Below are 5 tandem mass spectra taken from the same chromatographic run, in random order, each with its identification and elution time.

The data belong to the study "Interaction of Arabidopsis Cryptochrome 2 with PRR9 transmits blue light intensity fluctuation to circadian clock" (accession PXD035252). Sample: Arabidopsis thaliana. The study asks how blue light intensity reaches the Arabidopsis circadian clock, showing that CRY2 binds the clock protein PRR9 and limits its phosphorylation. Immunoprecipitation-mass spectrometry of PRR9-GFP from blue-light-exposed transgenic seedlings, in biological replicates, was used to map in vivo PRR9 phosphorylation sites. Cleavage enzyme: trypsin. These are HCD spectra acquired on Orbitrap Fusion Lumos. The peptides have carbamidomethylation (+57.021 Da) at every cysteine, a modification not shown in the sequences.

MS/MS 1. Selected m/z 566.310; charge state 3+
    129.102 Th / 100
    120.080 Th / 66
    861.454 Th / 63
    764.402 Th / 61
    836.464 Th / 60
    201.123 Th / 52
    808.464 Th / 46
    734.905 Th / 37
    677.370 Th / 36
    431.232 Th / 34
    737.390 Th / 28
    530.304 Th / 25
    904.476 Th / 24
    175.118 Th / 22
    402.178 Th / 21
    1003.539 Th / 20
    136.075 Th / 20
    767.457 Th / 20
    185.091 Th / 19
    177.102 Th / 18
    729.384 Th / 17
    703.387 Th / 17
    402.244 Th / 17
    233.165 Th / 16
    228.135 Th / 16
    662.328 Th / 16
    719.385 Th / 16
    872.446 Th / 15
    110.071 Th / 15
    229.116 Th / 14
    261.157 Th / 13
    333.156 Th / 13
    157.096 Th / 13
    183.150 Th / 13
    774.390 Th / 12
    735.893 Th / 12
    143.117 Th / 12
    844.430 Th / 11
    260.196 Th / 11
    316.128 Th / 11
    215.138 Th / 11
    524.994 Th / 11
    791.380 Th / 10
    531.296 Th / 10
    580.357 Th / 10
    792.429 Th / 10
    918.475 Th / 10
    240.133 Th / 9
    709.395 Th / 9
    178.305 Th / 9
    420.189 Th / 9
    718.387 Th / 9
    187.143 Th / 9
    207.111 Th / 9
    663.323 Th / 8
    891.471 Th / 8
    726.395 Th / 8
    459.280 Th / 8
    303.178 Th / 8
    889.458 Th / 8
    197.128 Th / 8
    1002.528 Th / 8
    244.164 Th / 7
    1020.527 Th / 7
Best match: DLGPRPTVPSFQVQR
Assignment confidence: high
Assignments:
    129.102 Th / 100 <?>
    120.080 Th / 66 <immonium F>
    861.454 Th / 63 <y7>
    764.402 Th / 61 <y6>
    836.464 Th / 60 <b8>
    201.123 Th / 52 <a2>
    808.464 Th / 46 <a8>
    734.905 Th / 37 <y13 2+>
    677.370 Th / 36 <y5>
    431.232 Th / 34 <y7 2+>
    737.390 Th / 28 <b7>
    530.304 Th / 25 <y4>
    904.476 Th / 24 <?>
    175.118 Th / 22 <y1>
    402.178 Th / 21 <?>
    1003.539 Th / 20 <?>
    136.075 Th / 20 <?>
    767.457 Th / 20 <?>
    185.091 Th / 19 <int PS>
    177.102 Th / 18 <?>
    729.384 Th / 17 <?>
    703.387 Th / 17 <?>
    402.244 Th / 17 <y3>
    233.165 Th / 16 <?>
    228.135 Th / 16 <int QV>
    662.328 Th / 16 <?>
    719.385 Th / 16 <b7-H2O>
    872.446 Th / 15 <?>
    110.071 Th / 15 <?>
    229.116 Th / 14 <b2>
    261.157 Th / 13 <?>
    333.156 Th / 13 <?>
    157.096 Th / 13 <int PS-CO>
    183.150 Th / 13 <?>
    774.390 Th / 12 <?>
    735.893 Th / 12 <?>
    143.117 Th / 12 <?>
    844.430 Th / 11 <y7-NH3>
    260.196 Th / 11 <?>
    316.128 Th / 11 <?>
    215.138 Th / 11 <?>
    524.994 Th / 11 <?>
    791.380 Th / 10 <?>
    531.296 Th / 10 <y9 2+>
    580.357 Th / 10 <?>
    792.429 Th / 10 <?>
    918.475 Th / 10 <?>
    240.133 Th / 9 <?>
    709.395 Th / 9 <a7>
    178.305 Th / 9 <?>
    420.189 Th / 9 <?>
    718.387 Th / 9 <?>
    187.143 Th / 9 <?>
    207.111 Th / 9 <?>
    663.323 Th / 8 <?>
    891.471 Th / 8 <?>
    726.395 Th / 8 <y13-NH3 2+>
    459.280 Th / 8 <?>
    303.178 Th / 8 <y2>
    889.458 Th / 8 <?>
    197.128 Th / 8 <int VP>
    1002.528 Th / 8 <b10-H2O>
    244.164 Th / 7 <?>
    1020.527 Th / 7 <?>
Recorded at 67.8 min

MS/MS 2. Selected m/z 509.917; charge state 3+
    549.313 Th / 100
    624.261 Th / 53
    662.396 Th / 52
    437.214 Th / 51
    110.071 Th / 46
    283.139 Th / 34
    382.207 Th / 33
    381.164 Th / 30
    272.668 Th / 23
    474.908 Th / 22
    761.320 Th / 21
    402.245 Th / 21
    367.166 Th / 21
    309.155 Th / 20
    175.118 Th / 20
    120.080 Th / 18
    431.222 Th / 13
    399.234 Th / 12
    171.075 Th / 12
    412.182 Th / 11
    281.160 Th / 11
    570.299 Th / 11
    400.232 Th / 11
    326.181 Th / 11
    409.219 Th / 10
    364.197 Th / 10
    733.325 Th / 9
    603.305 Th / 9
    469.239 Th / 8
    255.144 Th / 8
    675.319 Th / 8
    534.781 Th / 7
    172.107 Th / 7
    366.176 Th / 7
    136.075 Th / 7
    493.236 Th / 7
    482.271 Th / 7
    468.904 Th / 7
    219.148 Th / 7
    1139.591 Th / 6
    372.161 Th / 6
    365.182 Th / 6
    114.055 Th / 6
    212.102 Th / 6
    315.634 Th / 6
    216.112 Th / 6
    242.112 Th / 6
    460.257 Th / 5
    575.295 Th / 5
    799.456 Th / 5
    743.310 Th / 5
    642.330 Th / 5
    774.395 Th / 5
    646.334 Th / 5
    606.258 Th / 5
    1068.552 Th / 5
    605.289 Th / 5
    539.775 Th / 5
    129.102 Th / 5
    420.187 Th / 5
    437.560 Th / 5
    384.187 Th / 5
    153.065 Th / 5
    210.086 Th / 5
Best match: (ac)-SAMGAGPDHLFNLR
Assignment confidence: high
Assignments:
    549.313 Th / 100 <y4>
    624.261 Th / 53 <?>
    662.396 Th / 52 <y5>
    437.214 Th / 51 <?>
    110.071 Th / 46 <immonium H>
    283.139 Th / 34 <int GAGP>
    382.207 Th / 33 <?>
    381.164 Th / 30 <?>
    272.668 Th / 23 <?>
    474.908 Th / 22 <?>
    761.320 Th / 21 <?>
    402.245 Th / 21 <y3>
    367.166 Th / 21 <?>
    309.155 Th / 20 <?>
    175.118 Th / 20 <y1>
    120.080 Th / 18 <immonium F>
    431.222 Th / 13 <?>
    399.234 Th / 12 <?>
    171.075 Th / 12 <?>
    412.182 Th / 11 <?>
    281.160 Th / 11 <?>
    570.299 Th / 11 <y10 2+>
    400.232 Th / 11 <y6 2+>
    326.181 Th / 11 <?>
    409.219 Th / 10 <?>
    364.197 Th / 10 <?>
    733.325 Th / 9 <?>
    603.305 Th / 9 <?>
    469.239 Th / 8 <?>
    255.144 Th / 8 <?>
    675.319 Th / 8 <?>
    534.781 Th / 7 <y9 2+>
    172.107 Th / 7 <?>
    366.176 Th / 7 <int DHL>
    136.075 Th / 7 <?>
    493.236 Th / 7 <?>
    482.271 Th / 7 <?>
    468.904 Th / 7 <?>
    219.148 Th / 7 <?>
    1139.591 Th / 6 <y10>
    372.161 Th / 6 <?>
    365.182 Th / 6 <?>
    114.055 Th / 6 <?>
    212.102 Th / 6 <?>
    315.634 Th / 6 <?>
    216.112 Th / 6 <?>
    242.112 Th / 6 <?>
    460.257 Th / 5 <?>
    575.295 Th / 5 <?>
    799.456 Th / 5 <y6>
    743.310 Th / 5 <?>
    642.330 Th / 5 <?>
    774.395 Th / 5 <?>
    646.334 Th / 5 <?>
    606.258 Th / 5 <?>
    1068.552 Th / 5 <y9>
    605.289 Th / 5 <?>
    539.775 Th / 5 <?>
    129.102 Th / 5 <?>
    420.187 Th / 5 <?>
    437.560 Th / 5 <?>
    384.187 Th / 5 <?>
    153.065 Th / 5 <?>
    210.086 Th / 5 <?>
Recorded at 67.3 min

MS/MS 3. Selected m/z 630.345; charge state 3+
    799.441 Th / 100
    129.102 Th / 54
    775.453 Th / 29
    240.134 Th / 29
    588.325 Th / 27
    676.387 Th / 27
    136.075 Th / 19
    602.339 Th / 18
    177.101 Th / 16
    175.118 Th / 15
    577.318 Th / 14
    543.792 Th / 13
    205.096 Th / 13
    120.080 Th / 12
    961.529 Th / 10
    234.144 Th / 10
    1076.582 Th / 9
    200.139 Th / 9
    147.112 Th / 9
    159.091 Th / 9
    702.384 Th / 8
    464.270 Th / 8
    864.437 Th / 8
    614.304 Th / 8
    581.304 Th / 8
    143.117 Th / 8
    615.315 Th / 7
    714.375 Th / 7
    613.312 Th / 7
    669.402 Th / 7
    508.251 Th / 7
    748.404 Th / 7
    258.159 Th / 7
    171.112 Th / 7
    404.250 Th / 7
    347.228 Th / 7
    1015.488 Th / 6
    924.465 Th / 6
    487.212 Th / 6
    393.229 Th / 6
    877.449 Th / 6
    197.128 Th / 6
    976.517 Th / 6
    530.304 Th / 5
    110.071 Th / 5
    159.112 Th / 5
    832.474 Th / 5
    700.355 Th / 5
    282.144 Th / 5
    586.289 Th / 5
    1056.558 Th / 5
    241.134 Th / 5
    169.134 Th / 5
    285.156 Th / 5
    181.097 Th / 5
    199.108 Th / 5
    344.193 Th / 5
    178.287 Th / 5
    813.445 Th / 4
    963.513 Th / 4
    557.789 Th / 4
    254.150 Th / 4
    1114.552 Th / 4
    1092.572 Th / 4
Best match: KNEDKVVDSVVVTELSK
Assignment confidence: high
Assignments:
    799.441 Th / 100 <?>
    129.102 Th / 54 <y1-H2O>
    775.453 Th / 29 <y7>
    240.134 Th / 29 <?>
    588.325 Th / 27 <y11 2+>
    676.387 Th / 27 <y6>
    136.075 Th / 19 <?>
    602.339 Th / 18 <?>
    177.101 Th / 16 <?>
    175.118 Th / 15 <?>
    577.318 Th / 14 <y5>
    543.792 Th / 13 <?>
    205.096 Th / 13 <?>
    120.080 Th / 12 <?>
    961.529 Th / 10 <?>
    234.144 Th / 10 <y2>
    1076.582 Th / 9 <y10>
    200.139 Th / 9 <?>
    147.112 Th / 9 <y1>
    159.091 Th / 9 <?>
    702.384 Th / 8 <?>
    464.270 Th / 8 <?>
    864.437 Th / 8 <?>
    614.304 Th / 8 <?>
    581.304 Th / 8 <?>
    143.117 Th / 8 <?>
    615.315 Th / 7 <b5>
    714.375 Th / 7 <b6>
    613.312 Th / 7 <?>
    669.402 Th / 7 <?>
    508.251 Th / 7 <b9 2+>
    748.404 Th / 7 <?>
    258.159 Th / 7 <?>
    171.112 Th / 7 <?>
    404.250 Th / 7 <?>
    347.228 Th / 7 <y3>
    1015.488 Th / 6 <?>
    924.465 Th / 6 <?>
    487.212 Th / 6 <b4>
    393.229 Th / 6 <?>
    877.449 Th / 6 <?>
    197.128 Th / 6 <?>
    976.517 Th / 6 <?>
    530.304 Th / 5 <?>
    110.071 Th / 5 <?>
    159.112 Th / 5 <?>
    832.474 Th / 5 <?>
    700.355 Th / 5 <?>
    282.144 Th / 5 <?>
    586.289 Th / 5 <?>
    1056.558 Th / 5 <?>
    241.134 Th / 5 <?>
    169.134 Th / 5 <?>
    285.156 Th / 5 <?>
    181.097 Th / 5 <?>
    199.108 Th / 5 <?>
    344.193 Th / 5 <a3>
    178.287 Th / 5 <?>
    813.445 Th / 4 <b7>
    963.513 Th / 4 <?>
    557.789 Th / 4 <b10 2+>
    254.150 Th / 4 <?>
    1114.552 Th / 4 <?>
    1092.572 Th / 4 <?>
Recorded at 65.8 min

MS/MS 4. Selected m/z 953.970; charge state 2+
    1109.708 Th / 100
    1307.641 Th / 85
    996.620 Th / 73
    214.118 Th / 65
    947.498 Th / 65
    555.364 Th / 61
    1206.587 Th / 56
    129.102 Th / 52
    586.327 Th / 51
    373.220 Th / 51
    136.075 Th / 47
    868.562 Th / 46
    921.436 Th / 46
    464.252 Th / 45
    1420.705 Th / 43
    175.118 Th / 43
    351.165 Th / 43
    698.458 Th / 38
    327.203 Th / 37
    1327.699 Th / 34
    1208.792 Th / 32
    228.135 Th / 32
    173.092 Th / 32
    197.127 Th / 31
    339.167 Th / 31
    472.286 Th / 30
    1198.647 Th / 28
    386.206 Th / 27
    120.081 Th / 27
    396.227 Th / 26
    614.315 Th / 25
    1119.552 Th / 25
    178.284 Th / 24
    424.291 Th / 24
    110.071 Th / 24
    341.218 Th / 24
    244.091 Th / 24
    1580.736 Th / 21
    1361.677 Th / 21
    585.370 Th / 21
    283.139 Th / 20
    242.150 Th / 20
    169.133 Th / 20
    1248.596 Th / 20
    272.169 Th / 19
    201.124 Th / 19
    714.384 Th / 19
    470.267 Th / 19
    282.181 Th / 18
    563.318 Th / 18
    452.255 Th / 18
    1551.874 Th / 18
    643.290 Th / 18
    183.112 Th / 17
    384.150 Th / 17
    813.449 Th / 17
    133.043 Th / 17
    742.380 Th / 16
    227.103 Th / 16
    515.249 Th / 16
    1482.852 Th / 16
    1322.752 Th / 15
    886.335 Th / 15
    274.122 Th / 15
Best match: VNLCITSGDGLLCSEIR
Assignment confidence: high
Assignments:
    1109.708 Th / 100 <?>
    1307.641 Th / 85 <y12>
    996.620 Th / 73 <?>
    214.118 Th / 65 <b2>
    947.498 Th / 65 <y8>
    555.364 Th / 61 <?>
    1206.587 Th / 56 <y11>
    129.102 Th / 52 <?>
    586.327 Th / 51 <?>
    373.220 Th / 51 <?>
    136.075 Th / 47 <?>
    868.562 Th / 46 <?>
    921.436 Th / 46 <?>
    464.252 Th / 45 <?>
    1420.705 Th / 43 <y13>
    175.118 Th / 43 <y1>
    351.165 Th / 43 <?>
    698.458 Th / 38 <?>
    327.203 Th / 37 <b3>
    1327.699 Th / 34 <?>
    1208.792 Th / 32 <?>
    228.135 Th / 32 <?>
    173.092 Th / 32 <?>
    197.127 Th / 31 <?>
    339.167 Th / 31 <?>
    472.286 Th / 30 <?>
    1198.647 Th / 28 <?>
    386.206 Th / 27 <?>
    120.081 Th / 27 <?>
    396.227 Th / 26 <?>
    614.315 Th / 25 <?>
    1119.552 Th / 25 <y10>
    178.284 Th / 24 <?>
    424.291 Th / 24 <?>
    110.071 Th / 24 <?>
    341.218 Th / 24 <?>
    244.091 Th / 24 <?>
    1580.736 Th / 21 <y14>
    1361.677 Th / 21 <?>
    585.370 Th / 21 <?>
    283.139 Th / 20 <?>
    242.150 Th / 20 <?>
    169.133 Th / 20 <?>
    1248.596 Th / 20 <?>
    272.169 Th / 19 <?>
    201.124 Th / 19 <?>
    714.384 Th / 19 <?>
    470.267 Th / 19 <?>
    282.181 Th / 18 <?>
    563.318 Th / 18 <?>
    452.255 Th / 18 <?>
    1551.874 Th / 18 <?>
    643.290 Th / 18 <?>
    183.112 Th / 17 <?>
    384.150 Th / 17 <?>
    813.449 Th / 17 <?>
    133.043 Th / 17 <immonium C(cam)>
    742.380 Th / 16 <?>
    227.103 Th / 16 <?>
    515.249 Th / 16 <?>
    1482.852 Th / 16 <?>
    1322.752 Th / 15 <?>
    886.335 Th / 15 <?>
    274.122 Th / 15 <?>
Apparently also in the isolation window: IDQDNNVIQAVIIVPTR, 2+, precursor 954.53. Ions: y3 373.220, y4 472.286, y5 585.370, y6 698.458, y8 868.562, y9 996.620, y10 1109.708
Recorded at 85.0 min

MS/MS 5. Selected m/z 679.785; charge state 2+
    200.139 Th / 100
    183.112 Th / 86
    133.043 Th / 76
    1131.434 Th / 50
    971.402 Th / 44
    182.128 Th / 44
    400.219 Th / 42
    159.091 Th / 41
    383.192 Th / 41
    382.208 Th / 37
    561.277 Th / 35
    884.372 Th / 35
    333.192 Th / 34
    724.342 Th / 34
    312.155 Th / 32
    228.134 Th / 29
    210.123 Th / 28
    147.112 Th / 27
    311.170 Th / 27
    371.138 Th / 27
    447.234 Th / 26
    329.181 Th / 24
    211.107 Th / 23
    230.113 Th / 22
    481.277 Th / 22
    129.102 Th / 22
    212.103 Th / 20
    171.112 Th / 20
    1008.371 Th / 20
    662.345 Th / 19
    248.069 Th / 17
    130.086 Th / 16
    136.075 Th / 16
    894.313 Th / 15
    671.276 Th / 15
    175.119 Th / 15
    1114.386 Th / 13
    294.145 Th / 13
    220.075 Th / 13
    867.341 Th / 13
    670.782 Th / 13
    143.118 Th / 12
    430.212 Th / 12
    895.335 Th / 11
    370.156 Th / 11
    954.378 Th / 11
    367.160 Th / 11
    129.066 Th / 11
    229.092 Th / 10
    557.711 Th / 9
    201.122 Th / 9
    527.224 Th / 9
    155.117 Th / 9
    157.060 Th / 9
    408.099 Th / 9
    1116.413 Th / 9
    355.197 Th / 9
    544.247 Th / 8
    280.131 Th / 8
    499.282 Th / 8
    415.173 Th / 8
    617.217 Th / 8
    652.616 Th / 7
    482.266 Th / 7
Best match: QVCSCYNNWK
Assignment confidence: high
Assignments:
    200.139 Th / 100 <a2>
    183.112 Th / 86 <?>
    133.043 Th / 76 <immonium C(cam)>
    1131.434 Th / 50 <y8>
    971.402 Th / 44 <y7>
    182.128 Th / 44 <?>
    400.219 Th / 42 <?>
    159.091 Th / 41 <immonium W>
    383.192 Th / 41 <?>
    382.208 Th / 37 <?>
    561.277 Th / 35 <y4>
    884.372 Th / 35 <y6>
    333.192 Th / 34 <y2>
    724.342 Th / 34 <y5>
    312.155 Th / 32 <?>
    228.134 Th / 29 <b2>
    210.123 Th / 28 <b2-H2O>
    147.112 Th / 27 <y1>
    311.170 Th / 27 <?>
    371.138 Th / 27 <b3-NH3>
    447.234 Th / 26 <y3>
    329.181 Th / 24 <?>
    211.107 Th / 23 <b2-NH3>
    230.113 Th / 22 <?>
    481.277 Th / 22 <?>
    129.102 Th / 22 <y1-H2O>
    212.103 Th / 20 <?>
    171.112 Th / 20 <?>
    1008.371 Th / 20 <b8-H2O>
    662.345 Th / 19 <?>
    248.069 Th / 17 <int CS>
    130.086 Th / 16 <y1-NH3>
    136.075 Th / 16 <immonium Y>
    894.313 Th / 15 <b7-H2O>
    671.276 Th / 15 <?>
    175.119 Th / 15 <?>
    1114.386 Th / 13 <?>
    294.145 Th / 13 <?>
    220.075 Th / 13 <int CS-CO>
    867.341 Th / 13 <y6-NH3>
    670.782 Th / 13 <parent-H2O 2+>
    143.118 Th / 12 <?>
    430.212 Th / 12 <y3-NH3>
    895.335 Th / 11 <?>
    370.156 Th / 11 <b3-H2O>
    954.378 Th / 11 <y7-NH3>
    367.160 Th / 11 <?>
    129.066 Th / 11 <?>
    229.092 Th / 10 <int NN>
    557.711 Th / 9 <y8-NH3 2+>
    201.122 Th / 9 <?>
    527.224 Th / 9 <?>
    155.117 Th / 9 <?>
    157.060 Th / 9 <?>
    408.099 Th / 9 <int CSC>
    1116.413 Th / 9 <?>
    355.197 Th / 9 <?>
    544.247 Th / 8 <y4-NH3>
    280.131 Th / 8 <?>
    499.282 Th / 8 <?>
    415.173 Th / 8 <int NNW>
    617.217 Th / 8 <b5-H2O>
    652.616 Th / 7 <?>
    482.266 Th / 7 <?>
Recorded at 44.3 min